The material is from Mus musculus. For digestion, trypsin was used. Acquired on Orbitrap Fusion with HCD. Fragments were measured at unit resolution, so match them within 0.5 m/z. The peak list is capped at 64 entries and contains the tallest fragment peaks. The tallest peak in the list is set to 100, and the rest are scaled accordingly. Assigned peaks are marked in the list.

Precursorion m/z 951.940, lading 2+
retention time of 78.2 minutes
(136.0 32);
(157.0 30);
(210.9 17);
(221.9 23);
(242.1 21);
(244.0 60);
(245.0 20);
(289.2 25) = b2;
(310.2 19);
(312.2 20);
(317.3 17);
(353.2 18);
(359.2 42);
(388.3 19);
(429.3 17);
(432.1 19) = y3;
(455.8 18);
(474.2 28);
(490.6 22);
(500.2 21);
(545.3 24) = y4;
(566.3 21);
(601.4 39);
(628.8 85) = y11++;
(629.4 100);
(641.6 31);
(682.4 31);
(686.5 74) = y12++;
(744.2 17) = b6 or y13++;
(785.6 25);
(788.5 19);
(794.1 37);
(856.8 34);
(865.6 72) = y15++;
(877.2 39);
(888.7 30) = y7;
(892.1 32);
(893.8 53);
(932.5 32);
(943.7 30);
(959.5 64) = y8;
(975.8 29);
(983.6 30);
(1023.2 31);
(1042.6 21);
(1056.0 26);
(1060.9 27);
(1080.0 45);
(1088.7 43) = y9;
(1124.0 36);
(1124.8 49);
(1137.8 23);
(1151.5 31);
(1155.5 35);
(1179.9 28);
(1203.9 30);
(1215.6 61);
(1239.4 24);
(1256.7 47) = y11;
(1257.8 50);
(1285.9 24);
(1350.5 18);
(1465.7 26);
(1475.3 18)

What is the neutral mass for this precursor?
Neutral mass = 2 × (m/z − 1.00728) = 1901.865 Da.

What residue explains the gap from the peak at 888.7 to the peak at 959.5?
The spacing of 70.8 matches alanine (A), whose residue mass is 71.0.

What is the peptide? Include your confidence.
#1 [+42.0106]-MDQDDPAEALTELREK, probability 99%

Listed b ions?
b2.

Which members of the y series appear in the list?
y3, y4, y7, y8, y9, y11, y12 and y15.